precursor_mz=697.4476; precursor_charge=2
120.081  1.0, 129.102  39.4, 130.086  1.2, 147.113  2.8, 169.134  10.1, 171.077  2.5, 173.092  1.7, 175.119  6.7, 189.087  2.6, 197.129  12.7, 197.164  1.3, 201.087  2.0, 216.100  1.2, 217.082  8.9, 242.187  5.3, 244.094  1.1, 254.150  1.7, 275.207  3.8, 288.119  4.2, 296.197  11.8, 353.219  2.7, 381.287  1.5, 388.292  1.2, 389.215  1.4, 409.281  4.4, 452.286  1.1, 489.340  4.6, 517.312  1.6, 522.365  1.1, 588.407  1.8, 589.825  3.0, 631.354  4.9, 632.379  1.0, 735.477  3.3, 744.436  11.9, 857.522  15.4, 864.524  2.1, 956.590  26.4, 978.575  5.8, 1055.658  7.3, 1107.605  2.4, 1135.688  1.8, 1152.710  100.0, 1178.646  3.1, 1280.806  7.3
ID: IKPVVIINKVDR 99%
Molecular formula: C64H116N18O16; Theoretical neutral mass: 1392.8817 Da; Matched intensity: 68%; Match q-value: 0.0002; Protein's organism: Verticillium dahliae; Order taken from the database: V10-D11
Fragment matches: 169.134: internal-PV-CO; 175.119: y1; 197.129: internal-PV; 242.187: b2; 296.197: internal-PVV; 389.215: y3; 409.281: internal-PVVI; 517.312: y4; 522.365: internal-PVVII; 631.354: y5; 744.436: y6; 857.522: y7; 956.590: y8; 1055.658: y9; 1135.688: y10-NH3; 1152.710: y10; 1280.806: y11

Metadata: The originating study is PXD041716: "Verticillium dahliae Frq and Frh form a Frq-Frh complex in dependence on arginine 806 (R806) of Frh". Source organism: Verticillium dahliae JR2. Recorded for this sample: strain: JR2; material: mycelium; medium: simulated xylem medium; time: 2 days; extract: GFP pull-down eluate. Peptides were produced with trypsin as the protease. The measurements were made on Q Exactive HF. Multiply charged fragments may be listed at their singly charged m/z, since the data were charge-deconvoluted.